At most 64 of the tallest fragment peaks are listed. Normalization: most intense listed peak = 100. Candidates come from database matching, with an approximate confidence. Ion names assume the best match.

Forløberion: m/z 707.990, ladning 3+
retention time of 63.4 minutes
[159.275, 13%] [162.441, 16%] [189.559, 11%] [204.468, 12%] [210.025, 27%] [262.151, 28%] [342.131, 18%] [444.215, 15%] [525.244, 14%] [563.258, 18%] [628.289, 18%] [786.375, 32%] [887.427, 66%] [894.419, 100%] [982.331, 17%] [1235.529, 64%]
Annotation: 262.15 y2, 342.13 int PDE, 444.22 b9^2, 563.26 y4, 786.38 b8, 887.43 b9, 894.42 y7, 1235.53 y10
Likeliest peptide: RPTDSASATPDEPYAWDSR (strong)
Mods: none
Share of listed intensity explained: 73%
Bond coverage: 5 of 18
Observed mass: 2120.948 Da

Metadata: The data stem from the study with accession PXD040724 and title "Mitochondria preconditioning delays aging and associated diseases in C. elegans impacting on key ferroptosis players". The analysed material came from Caenorhabditis elegans. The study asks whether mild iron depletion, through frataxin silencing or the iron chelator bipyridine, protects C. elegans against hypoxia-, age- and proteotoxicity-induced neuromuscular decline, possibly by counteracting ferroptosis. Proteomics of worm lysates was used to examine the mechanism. The sample: material: whole worms; extract: tryptic digest of worm lysate. Protein digestion was performed with trypsin. Instrument = Q Exactive.